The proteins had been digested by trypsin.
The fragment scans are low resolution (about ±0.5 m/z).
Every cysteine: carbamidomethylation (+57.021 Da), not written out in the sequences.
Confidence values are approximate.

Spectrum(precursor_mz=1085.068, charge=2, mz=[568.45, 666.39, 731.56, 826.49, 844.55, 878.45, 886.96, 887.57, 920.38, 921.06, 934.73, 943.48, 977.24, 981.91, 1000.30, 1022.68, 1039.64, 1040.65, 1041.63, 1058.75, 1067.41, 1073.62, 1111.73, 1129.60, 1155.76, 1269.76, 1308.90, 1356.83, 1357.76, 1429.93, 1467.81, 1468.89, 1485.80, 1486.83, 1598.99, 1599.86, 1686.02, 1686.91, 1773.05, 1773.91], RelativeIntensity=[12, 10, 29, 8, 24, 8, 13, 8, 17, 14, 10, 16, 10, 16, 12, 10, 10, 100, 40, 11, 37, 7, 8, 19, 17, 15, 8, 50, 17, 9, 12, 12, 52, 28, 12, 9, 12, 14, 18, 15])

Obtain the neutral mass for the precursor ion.
A neutral mass of 2168.121 Da follows from (m/z − 1.00728) × 2.

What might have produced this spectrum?
GLLLSSIESNDPVLYFEHK[Label:13C(6)15N(2)] - 0.99

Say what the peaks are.
  568.45 y4
  731.56 y5
  826.49 y6-H2O
  844.55 y6
  934.73 y16-H2O^2
  943.48 y16^2 or y7
  1000.30 y17^2
  1022.68 y8-H2O
  1040.65 y8
  1041.63 y8 iso1
  1111.73 b11-H2O
  1129.60 b11
  1155.76 y9
  1269.76 y10
  1308.90 b13-NH3
  1356.83 y11
  1357.76 y11 iso1
  1467.81 y12-H2O
  1468.89 y12-NH3
  1485.80 y12
  1486.83 y12 iso1
  1598.99 y13
  1599.86 y13 iso1
  1686.02 y14
  1686.91 y14 iso1
  1773.05 y15
  1773.91 y15 iso1

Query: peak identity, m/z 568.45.
m/z 568.45, ion y4, the last 4 residues (FEHK), charge 1+.